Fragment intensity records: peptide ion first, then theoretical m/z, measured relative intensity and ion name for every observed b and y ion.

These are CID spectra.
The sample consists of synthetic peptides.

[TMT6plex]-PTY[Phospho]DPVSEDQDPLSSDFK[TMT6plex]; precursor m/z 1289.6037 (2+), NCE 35
376.28   20 = y1
523.34   220 = y2
638.37   30 = y3
671.30   30 = b3
725.40   30 = y4
786.33   640 = b4
812.44   70 = y5
925.52   10 = y6
954.46   40 = y15^2
982.45   160 = b6
1022.57   1000 = y7
1069.48   10 = b7
1137.60   70 = y8
1198.52   60 = b8
1265.66   140 = y9
1313.55   220 = b9
1380.68   80 = y10
1441.61   50 = b10
1509.73   30 = y11
1556.64   600 = b11
1596.76   140 = y12
1766.77   50 = b13
1792.88   390 = y14
1907.91   20 = y15

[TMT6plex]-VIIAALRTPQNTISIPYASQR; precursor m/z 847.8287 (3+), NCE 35
329.24   396 = b1
361.19   17 = y6^2
390.21   17 = y3
442.32   379 = b2
461.25   34 = y4
483.84   138 = b7^2
534.36   103 = b8^2
555.41   310 = b3
624.31   52 = y5
625.33   34 = y11^2
626.44   224 = b4
646.92   86 = b10^2
697.48   276 = b5
703.94   379 = b11^2
721.36   845 = y6
737.89   52 = y13^2
754.46   190 = b12^2
810.57   431 = b6
834.45   103 = y7
854.52   345 = b14^2
866.46   52 = y15^2
911.06   241 = b15^2
921.48   448 = y8
923.00   276 = y16^2
958.52   345 = y17^2
959.59   69 = b16^2
966.67   52 = b7
994.04   379 = y18^2
1034.56   207 = y9
1041.12   103 = b17^2
1050.58   655 = y19^2
1067.71   86 = b8
1076.64   52 = b18^2
1107.12   1000 = y20^2
1120.15   34 = b19^2
1135.61   155 = y10
1184.18   224 = b20^2
1249.65   121 = y11
1292.83   17 = b10
1377.71   17 = y12
1474.76   207 = y13
1575.81   103 = y14
1621.00   17 = b13
1821.12   86 = b15

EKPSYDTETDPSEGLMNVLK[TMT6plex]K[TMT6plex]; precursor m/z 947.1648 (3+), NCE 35
360.66   10 = b6^2
376.28   90 = y1
423.81   10 = y3^2
473.35   40 = y4^2
530.37   30 = y5^2
595.89   40 = y6^2
652.43   20 = y7^2
675.79   10 = b12^2
680.94   60 = y8^2
733.53   70 = y2
740.31   20 = b13^2
745.46   20 = y9^2
768.82   20 = b14^2
788.98   20 = y10^2
821.37   130 = b7
825.36   20 = b15^2
837.50   1000 = y11^2
846.62   140 = y3
890.88   20 = b16^2
895.02   40 = y12^2
950.41   20 = b8
997.44   20 = b18^2
1010.06   50 = y14^2
1051.46   30 = b9
1053.98   20 = b19^2
1059.73   70 = y5
1060.59   30 = y15^2
1166.48   450 = b10
1190.77   50 = y6
1232.61   80 = b20^2
1243.15   50 = y18^2
1291.67   10 = y19^2
1303.85   10 = y7
1350.57   20 = b12
1360.88   30 = y8
1479.61   20 = b13
1536.63   10 = b14
1674.00   40 = y11

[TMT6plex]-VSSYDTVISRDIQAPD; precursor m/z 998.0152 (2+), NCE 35
302.13   10 = y3
329.24   50 = b1
416.27   40 = b2
503.30   50 = b3
666.37   60 = b4
669.37   50 = b10^2
726.88   550 = b11^2
781.39   700 = b5
783.42   100 = b12^2
814.41   50 = y7
833.90   130 = y15^2
847.45   1000 = b13^2
882.44   910 = b6
901.44   140 = y8
931.50   310 = b15^2
981.51   140 = b7
1014.52   90 = y9
1094.59   150 = b8
1113.59   60 = y10
1181.63   20 = b9
1214.64   540 = y11
1329.66   70 = y12
1337.73   10 = b10
1452.75   60 = b11
1492.73   40 = y13
1565.84   40 = b12
1579.76   40 = y14
1666.79   160 = y15
1693.90   40 = b13
1764.93   40 = b14

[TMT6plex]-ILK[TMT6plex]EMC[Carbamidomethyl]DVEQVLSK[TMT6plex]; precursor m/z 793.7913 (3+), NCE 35
343.25   60 = b1
376.28   150 = y1
407.30   40 = b3^2
456.34   20 = b2
463.31   320 = y2
471.82   140 = b4^2
516.32   10 = y7^2
537.34   70 = b5^2
573.83   50 = y8^2
576.39   500 = y3
617.36   70 = b6^2
653.85   30 = y9^2
674.87   960 = b7^2
675.46   830 = y4
724.41   420 = b8^2
783.89   10 = y11^2
803.52   100 = y5
813.60   20 = b3
852.96   1000 = b10^2
902.49   670 = b11^2
932.56   170 = y6
942.64   20 = b4
959.03   230 = b12^2
962.52   60 = y12^2
1002.55   100 = b13^2
1019.06   120 = y13^2
1031.63   230 = y7
1073.68   160 = b5
1146.66   40 = y8
1233.71   10 = b6
1306.69   30 = y9
1348.74   20 = b7
1437.73   20 = y10
1447.81   20 = b8
1566.77   10 = y11
1576.85   20 = b9

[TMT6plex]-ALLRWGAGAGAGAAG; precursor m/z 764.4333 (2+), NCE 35
301.21   70 = b1
414.29   70 = b2
499.31   20 = b7^2
527.38   70 = b3
563.34   50 = b9^2
591.85   90 = b10^2
602.29   20 = y9
614.33   50 = y14^2
627.37   200 = b11^2
655.88   500 = b12^2
659.31   20 = y10
683.48   80 = b4
691.40   1000 = b13^2
726.92   680 = b14^2
845.39   20 = y11
869.56   30 = b5
926.58   30 = b6
997.61   50 = b7
1001.49   80 = y12
1054.64   30 = b8
1114.58   80 = y13
1125.67   50 = b9
1182.69   30 = b10
1227.66   90 = y14
1253.73   30 = b11
1310.75   20 = b12
1381.79   10 = b13

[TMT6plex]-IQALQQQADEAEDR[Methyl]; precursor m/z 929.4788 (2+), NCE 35
304.16   90 = y2
343.25   200 = b1
410.18   60 = y7^2
433.20   30 = y3
471.31   390 = b2
474.21   20 = y8^2
504.24   190 = y4
542.35   390 = b3
602.27   10 = y10^2
633.28   610 = y5
655.43   380 = b4
694.33   10 = y12^2
748.31   360 = y6
758.36   40 = y13^2
783.49   380 = b5
819.35   240 = y7
911.55   1000 = b6
947.41   100 = y8
1039.61   280 = b7
1075.47   210 = y9
1110.65   220 = b8
1203.52   220 = y10
1225.67   770 = b9
1316.61   280 = y11
1354.72   260 = b10
1387.64   320 = y12
1425.75   50 = b11
1515.70   200 = y13
1554.80   200 = b12
1669.82   400 = b13

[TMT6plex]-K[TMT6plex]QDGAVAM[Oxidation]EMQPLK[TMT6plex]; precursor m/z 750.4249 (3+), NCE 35
294.22   16 = b1^2
376.28   143 = y1
415.76   365 = b3^2
444.27   16 = b4^2
479.79   63 = b5^2
489.36   48 = y2
529.32   175 = b6^2
564.84   206 = b7^2
586.41   1000 = y3
587.43   222 = b1
638.36   111 = b8^2
702.88   270 = b9^2
714.47   159 = y4
715.49   48 = b2
768.40   190 = b10^2
830.51   79 = b3
831.92   63 = y13^2
832.43   635 = b11^2
845.51   143 = y5
937.50   79 = b13^2
958.57   32 = b5
974.55   63 = y6
1057.64   95 = b6
1121.59   32 = y7
1128.68   48 = b7
1192.63   32 = y8
1419.75   48 = y11
1535.80   16 = b10